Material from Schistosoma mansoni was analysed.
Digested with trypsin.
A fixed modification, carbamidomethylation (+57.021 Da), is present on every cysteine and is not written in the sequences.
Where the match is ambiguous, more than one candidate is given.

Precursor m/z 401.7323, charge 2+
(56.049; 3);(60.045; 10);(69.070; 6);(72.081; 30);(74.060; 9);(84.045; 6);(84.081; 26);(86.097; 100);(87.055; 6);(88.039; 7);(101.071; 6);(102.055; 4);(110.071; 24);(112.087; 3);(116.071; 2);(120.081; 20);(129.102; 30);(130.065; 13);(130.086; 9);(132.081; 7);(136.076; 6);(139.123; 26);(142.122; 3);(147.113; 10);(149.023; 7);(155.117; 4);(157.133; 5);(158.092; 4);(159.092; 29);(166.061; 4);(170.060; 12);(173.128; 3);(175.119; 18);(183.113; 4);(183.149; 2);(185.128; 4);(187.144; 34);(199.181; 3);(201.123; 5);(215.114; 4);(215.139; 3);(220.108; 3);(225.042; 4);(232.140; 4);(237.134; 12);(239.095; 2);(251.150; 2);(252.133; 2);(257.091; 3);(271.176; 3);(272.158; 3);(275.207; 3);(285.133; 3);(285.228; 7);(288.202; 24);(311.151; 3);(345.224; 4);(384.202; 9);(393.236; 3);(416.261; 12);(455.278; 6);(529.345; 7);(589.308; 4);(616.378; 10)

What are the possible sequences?
WSIAIGR 99%

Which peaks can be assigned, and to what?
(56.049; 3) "?";(60.045; 10) "imm. S";(69.070; 6) "?";(72.081; 30) "?";(74.060; 9) "?";(84.045; 6) "?";(84.081; 26) "?";(86.097; 100) "imm. L/I";(87.055; 6) "?";(88.039; 7) "?";(101.071; 6) "?";(102.055; 4) "?";(110.071; 24) "?";(112.087; 3) "imm. R-NH3";(116.071; 2) "?";(120.081; 20) "?";(129.102; 30) "?";(130.065; 13) "?";(130.086; 9) "?";(132.081; 7) "?";(136.076; 6) "?";(139.123; 26) "?";(142.122; 3) "?";(147.113; 10) "?";(149.023; 7) "?";(155.117; 4) "?";(157.133; 5) "?";(158.092; 4) "y1-NH3";(159.092; 29) "imm. W";(166.061; 4) "?";(170.060; 12) "?";(173.128; 3) "?";(175.119; 18) "y1";(183.113; 4) "?";(183.149; 2) "?";(185.128; 4) "?";(187.144; 34) "?";(199.181; 3) "?";(201.123; 5) "?";(215.114; 4) "y2-NH3";(215.139; 3) "?";(220.108; 3) "?";(225.042; 4) "?";(232.140; 4) "y2";(237.134; 12) "?";(239.095; 2) "?";(251.150; 2) "?";(252.133; 2) "?";(257.091; 3) "?";(271.176; 3) "?";(272.158; 3) "internal SIA";(275.207; 3) "?";(285.133; 3) "?";(285.228; 7) "?";(288.202; 24) "?";(311.151; 3) "?";(345.224; 4) "y3";(384.202; 9) "?";(393.236; 3) "?";(416.261; 12) "y4";(455.278; 6) "?";(529.345; 7) "y5";(589.308; 4) "?";(616.378; 10) "y6"